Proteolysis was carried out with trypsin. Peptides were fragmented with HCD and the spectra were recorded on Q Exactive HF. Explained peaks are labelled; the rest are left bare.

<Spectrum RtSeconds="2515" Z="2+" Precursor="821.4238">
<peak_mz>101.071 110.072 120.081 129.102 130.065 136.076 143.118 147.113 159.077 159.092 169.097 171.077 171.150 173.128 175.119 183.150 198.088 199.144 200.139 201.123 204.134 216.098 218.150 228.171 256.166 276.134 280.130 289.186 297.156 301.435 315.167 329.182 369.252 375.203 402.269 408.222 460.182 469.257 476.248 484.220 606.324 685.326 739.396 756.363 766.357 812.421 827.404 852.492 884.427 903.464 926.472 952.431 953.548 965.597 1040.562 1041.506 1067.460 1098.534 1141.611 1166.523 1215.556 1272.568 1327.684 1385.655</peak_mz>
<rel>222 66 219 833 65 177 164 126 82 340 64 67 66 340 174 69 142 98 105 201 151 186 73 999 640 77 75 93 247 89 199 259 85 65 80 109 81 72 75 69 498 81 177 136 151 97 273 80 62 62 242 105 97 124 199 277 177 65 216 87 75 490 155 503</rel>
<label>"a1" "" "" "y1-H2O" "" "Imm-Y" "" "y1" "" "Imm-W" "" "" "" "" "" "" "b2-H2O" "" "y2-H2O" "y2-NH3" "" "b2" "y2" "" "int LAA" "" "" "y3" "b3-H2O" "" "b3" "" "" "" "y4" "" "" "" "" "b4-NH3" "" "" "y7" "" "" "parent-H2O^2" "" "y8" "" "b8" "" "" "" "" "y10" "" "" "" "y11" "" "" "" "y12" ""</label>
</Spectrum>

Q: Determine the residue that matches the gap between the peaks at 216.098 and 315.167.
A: Here the gap is 99.069, a match for valine (V) with its residue mass of 99.068.

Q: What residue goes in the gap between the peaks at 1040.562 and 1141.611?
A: Gap of 101.049 observed, consistent with residue mass 101.048 for threonine (T).

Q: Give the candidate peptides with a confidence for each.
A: QSVWTSTISSYLAAK (99%)

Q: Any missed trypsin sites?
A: No.

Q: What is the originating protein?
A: Dihydropteridine reductase (QDPR, A0A9L0RPX9), residues 108 to 122.